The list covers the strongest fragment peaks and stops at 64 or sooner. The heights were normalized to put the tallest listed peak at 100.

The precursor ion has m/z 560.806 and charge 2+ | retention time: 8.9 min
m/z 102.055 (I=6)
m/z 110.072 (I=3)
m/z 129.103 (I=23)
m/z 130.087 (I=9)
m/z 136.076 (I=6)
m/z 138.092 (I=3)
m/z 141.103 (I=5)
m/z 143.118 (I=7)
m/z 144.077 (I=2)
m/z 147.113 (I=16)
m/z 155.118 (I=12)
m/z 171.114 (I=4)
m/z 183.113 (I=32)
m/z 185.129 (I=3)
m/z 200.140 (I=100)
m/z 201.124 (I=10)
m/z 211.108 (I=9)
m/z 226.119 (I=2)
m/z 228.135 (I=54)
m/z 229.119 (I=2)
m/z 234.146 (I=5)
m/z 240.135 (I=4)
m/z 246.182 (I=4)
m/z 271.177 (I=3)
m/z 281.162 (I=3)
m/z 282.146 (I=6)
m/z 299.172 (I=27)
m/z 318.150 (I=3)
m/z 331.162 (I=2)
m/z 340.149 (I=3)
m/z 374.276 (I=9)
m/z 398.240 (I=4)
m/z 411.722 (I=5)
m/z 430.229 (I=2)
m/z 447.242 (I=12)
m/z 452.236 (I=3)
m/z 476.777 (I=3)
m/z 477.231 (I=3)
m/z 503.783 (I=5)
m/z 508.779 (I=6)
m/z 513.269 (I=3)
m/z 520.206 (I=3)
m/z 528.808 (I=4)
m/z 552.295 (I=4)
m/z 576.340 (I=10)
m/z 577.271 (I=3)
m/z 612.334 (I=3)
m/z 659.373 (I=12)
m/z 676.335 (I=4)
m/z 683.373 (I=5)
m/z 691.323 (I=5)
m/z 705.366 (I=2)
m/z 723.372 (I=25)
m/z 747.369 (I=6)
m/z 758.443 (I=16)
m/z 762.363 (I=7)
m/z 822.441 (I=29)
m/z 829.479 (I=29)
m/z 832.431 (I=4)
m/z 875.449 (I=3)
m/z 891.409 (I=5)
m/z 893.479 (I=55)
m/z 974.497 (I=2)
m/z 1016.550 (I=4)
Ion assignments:
- 147.113: y1 +K
- 246.182: y2 +V
- 374.276: y3 +K
- 576.340: y5 +SD
- 723.372: y6 +M(ox)
- 822.441: y7 +V
- 411.722: y7^2
- 893.479: y8 +A
- 447.242: y8^2
- 503.783: y9^2 +L
- 228.135: b2 +NL
- 299.172: b3 +A
- 398.240: b4 +V
- 974.497: b9
- 129.103: y1-H2O
- 130.087: y1-NH3
- 659.373: y6-CH4SO
- 705.366: y6-H2O
- 758.443: y7-CH4SO
- 829.479: y8-CH4SO
- 211.108: b2-NH3
- 281.162: b3-H2O
- 282.146: b3-NH3
- 200.140: a2
- 271.177: a3
- 528.808: precursor-CH4SO^2
- 552.295: precursor-NH3^2
- 143.118: int. AV-CO
- 171.114: int. AV
- 185.129: int. LA
- 318.150: int. AVM(ox)
- 331.162: int. SDK
- 430.229: int. SDKV
Candidates:
#1 NLAVM(ox)SDKVK (confidence 99%)
Formula: C47H85N13O16S
Calculated monoisotopic mass: 1119.5958 Da
Bond coverage: 8 of 9
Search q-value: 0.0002
Neutral mass: 1119.597 Da
Order taken from the database: S6-D7

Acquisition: Digestion: trypsin. Spectra were acquired on Q Exactive Plus.